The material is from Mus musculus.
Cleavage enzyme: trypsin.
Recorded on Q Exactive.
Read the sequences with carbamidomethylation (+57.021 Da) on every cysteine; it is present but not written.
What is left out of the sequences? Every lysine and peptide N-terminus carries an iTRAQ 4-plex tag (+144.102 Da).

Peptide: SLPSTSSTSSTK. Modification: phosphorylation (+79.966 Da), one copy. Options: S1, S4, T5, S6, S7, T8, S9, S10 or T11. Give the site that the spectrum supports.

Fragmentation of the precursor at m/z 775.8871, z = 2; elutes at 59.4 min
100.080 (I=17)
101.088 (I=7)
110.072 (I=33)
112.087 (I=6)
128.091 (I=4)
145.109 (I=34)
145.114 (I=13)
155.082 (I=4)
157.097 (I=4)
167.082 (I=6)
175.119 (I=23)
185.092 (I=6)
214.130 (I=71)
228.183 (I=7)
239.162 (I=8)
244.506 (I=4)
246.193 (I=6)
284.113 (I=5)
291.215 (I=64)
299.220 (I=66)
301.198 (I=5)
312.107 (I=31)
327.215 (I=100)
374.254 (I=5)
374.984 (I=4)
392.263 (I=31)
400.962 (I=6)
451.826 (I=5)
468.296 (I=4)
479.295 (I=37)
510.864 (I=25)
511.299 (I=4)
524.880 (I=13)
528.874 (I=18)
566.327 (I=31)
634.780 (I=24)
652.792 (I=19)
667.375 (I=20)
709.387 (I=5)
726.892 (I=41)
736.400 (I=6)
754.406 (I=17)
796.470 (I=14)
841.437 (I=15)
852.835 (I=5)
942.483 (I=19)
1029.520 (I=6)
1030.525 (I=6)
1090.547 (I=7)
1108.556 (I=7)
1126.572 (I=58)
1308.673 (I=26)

Modified at S1: S(ph)LPSTSSTSSTK. The site that agrees with b1 at 312.107, y9 at 1029.520 and y10 at 1126.572 is S1 and not S4. The observation of b1 at 312.107, y8 at 942.483 and y10 at 1126.572 is consistent with S1 and inconsistent with T5. The site that agrees with b1 at 312.107, y8 at 942.483 and y10 at 1126.572 is S1 and not S6.

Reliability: 0.90
Fragment ions: y1 +K = 291.215, y2 +T = 392.263, y3 +S = 479.295, y4 +S = 566.327, y5 +T = 667.375, y6 +S = 754.406, y7 +S = 841.437, y8 +T = 942.483, y9 +S = 1029.520, y10 +P = 1126.572, b1 +S(ph) = 312.107, y2-H2O = 374.254, y6-H2O = 736.400, y10-H2O = 1108.556, b2-H3PO4 = 327.215, b4-H3PO4 = 511.299, a1 = 284.113, prec-H3PO4^2+ = 726.892, int PS-CO = 157.097, int PS-H2O = 167.082, int PS = 185.092, cleaved tag = 145.109, y9 isotope = 1030.525